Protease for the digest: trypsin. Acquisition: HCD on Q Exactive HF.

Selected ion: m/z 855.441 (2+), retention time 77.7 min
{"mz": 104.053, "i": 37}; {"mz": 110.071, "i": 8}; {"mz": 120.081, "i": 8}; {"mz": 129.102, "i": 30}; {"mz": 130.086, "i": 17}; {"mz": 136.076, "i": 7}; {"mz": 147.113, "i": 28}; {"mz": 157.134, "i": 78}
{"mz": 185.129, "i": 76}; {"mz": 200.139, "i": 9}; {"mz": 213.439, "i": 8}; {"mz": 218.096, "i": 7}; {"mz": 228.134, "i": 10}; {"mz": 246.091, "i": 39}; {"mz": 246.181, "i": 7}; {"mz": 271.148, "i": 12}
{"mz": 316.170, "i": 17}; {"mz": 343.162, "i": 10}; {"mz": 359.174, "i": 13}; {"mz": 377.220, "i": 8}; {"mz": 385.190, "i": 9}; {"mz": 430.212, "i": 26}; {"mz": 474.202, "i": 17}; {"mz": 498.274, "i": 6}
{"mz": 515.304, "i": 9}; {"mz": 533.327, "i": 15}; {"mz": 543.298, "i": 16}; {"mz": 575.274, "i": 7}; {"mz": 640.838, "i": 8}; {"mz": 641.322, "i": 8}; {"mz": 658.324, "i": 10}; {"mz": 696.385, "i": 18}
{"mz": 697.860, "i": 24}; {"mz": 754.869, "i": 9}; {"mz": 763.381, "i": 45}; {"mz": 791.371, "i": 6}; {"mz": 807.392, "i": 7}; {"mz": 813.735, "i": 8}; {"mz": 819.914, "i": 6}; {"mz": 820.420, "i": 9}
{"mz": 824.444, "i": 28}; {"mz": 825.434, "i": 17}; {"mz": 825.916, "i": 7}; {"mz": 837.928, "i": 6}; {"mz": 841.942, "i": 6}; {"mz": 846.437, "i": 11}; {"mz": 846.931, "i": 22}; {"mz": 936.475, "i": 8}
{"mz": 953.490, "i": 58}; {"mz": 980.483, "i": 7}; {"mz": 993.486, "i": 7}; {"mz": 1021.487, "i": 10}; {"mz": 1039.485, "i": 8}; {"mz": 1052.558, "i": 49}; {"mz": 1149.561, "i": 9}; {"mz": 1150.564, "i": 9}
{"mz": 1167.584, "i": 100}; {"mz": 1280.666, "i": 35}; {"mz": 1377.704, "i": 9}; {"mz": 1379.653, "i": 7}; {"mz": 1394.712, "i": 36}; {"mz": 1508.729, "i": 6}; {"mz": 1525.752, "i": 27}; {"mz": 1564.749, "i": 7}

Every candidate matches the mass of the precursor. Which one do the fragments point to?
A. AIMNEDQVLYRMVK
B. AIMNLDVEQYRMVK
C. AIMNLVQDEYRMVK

Answer: B
The counts of b and y ions that match are 15 for A, 21 for B and 18 for C.

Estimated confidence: 0.99
Ion assignments: Imm-M (104.053) | y1-H2O (129.102) | y1-NH3 (130.086) | Imm-Y (136.076) | y1 (147.113) | a2 (157.134) | b2 (185.129) | internal NL-CO (200.139) | internal MN-CO (218.096) | internal NL (228.134) | internal MN (246.091) | y2 (246.181) | b3 (316.170) | internal NLD (343.162) | internal IMN (359.174) | y3 (377.220) | b4 (430.212) | internal MNLD (474.202) | a5 (515.304) | y4 (533.327) | b5 (543.298) | y10²⁺ (640.838) | b6 (658.324) | y5 (696.385) | y11²⁺ (697.860) | y12-NH3²⁺ (754.869) | y12²⁺ (763.381) | y13²⁺ (819.914) | y13²⁺ isotope (820.420) | y6 (824.444) | p-H2O²⁺ (846.437) | p-NH3²⁺ (846.931) | y7 (953.490) | y8 (1052.558) | y9-NH3 (1150.564) | y9 (1167.584) | y10 (1280.666) | y11 (1394.712) | y12-NH3 (1508.729) | y12 (1525.752)